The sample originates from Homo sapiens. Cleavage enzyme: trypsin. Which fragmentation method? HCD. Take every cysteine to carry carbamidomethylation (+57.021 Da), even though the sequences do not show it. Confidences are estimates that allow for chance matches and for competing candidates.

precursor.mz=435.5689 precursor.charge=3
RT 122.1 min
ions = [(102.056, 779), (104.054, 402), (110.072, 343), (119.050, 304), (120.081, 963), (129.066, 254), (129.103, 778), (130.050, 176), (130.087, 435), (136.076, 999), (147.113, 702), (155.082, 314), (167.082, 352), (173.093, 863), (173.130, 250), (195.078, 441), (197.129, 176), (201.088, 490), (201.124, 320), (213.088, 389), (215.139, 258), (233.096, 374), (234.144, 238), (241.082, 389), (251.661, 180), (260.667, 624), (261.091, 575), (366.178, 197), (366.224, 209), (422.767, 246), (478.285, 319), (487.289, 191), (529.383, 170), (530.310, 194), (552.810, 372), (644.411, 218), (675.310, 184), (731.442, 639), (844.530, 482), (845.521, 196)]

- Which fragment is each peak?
  147.113 -> y1 +K; 529.383 -> y4 +LIR; 644.411 -> y5 +D; 731.442 -> y6 +S; 366.224 -> y6^2; 844.530 -> y7 +L; 422.767 -> y7^2; 487.289 -> y8^2 +E; 552.810 -> y9^2 +M; 201.088 -> b2 +AE; 129.103 -> y1-18; 130.087 -> y1-17; 478.285 -> y8-18^2; 173.093 -> a2; 102.056 -> E immonium; 104.054 -> M immonium

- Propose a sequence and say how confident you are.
  AEMELSDLIRK (high)

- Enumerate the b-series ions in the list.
  b2.

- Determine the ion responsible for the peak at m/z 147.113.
  The annotation at m/z 147.113 is y1, which stands for the last residue (K), charge 1+.